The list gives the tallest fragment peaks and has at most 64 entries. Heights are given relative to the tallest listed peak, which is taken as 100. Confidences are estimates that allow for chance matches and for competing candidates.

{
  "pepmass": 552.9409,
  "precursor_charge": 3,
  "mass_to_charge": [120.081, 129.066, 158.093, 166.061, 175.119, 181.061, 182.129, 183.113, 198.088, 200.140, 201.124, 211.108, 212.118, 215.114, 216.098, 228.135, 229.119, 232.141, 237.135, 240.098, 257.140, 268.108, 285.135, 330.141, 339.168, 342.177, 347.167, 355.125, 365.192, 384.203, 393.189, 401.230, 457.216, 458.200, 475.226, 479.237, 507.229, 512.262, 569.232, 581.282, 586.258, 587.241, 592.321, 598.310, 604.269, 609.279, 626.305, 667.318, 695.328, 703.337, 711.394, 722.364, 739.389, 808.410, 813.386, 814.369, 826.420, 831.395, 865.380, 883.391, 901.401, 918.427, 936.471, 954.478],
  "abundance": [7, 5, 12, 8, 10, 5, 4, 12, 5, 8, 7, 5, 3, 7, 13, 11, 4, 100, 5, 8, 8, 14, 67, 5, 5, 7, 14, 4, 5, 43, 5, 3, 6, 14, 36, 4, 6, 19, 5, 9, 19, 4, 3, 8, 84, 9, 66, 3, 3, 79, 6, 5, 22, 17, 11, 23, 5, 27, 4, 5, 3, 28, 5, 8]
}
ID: FHVQNLSQVEQDGR
Reliability: 99%
Other candidates: -
Intensity explained: 89%
Cleavages seen: 12 of 13
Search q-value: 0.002
Order taken from the database: F1-H2
Fragment matches: 120.081 imm(F), 158.093 y1-NH3, 175.119 y1, 183.113 internal LS-H2O, 198.088 internal SQ-H2O, 200.140 internal VQ-CO, 201.124 internal LS, 211.108 internal VE-H2O, 215.114 y2-NH3, 216.098 internal SQ, 228.135 internal VQ, 229.119 internal VE, 232.141 y2, 237.135 internal HV, 257.140 a2, 285.135 b2, 330.141 y3-NH3, 342.177 internal VQN, 347.167 y3, 365.192 internal HVQ, 384.203 b3, 457.216 y4-H2O, 458.200 y4-NH3, 475.226 y4, 479.237 internal HVQN, 512.262 b4, 586.258 y5-H2O, 587.241 y5-NH3, 598.310 a5, 604.269 y5, 609.279 b5-NH3, 626.305 b5, 703.337 y6, 711.394 a6, 722.364 b6-NH3, 739.389 b6, 808.410 b7-H2O, 813.386 y7-H2O, 814.369 y7-NH3, 826.420 b7, 831.395 y7, 901.401 y8-NH3, 918.427 y8, 936.471 b8-H2O, 954.478 b8

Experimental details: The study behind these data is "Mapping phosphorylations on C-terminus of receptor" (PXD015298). Recorded for this sample: organism: Spodoptera frugiperda; extract: in-gel tryptic digest. Digestion protease: trypsin. Instrument of acquisition: Q Exactive HF. Note that fragments of known charge are reported as if singly charged.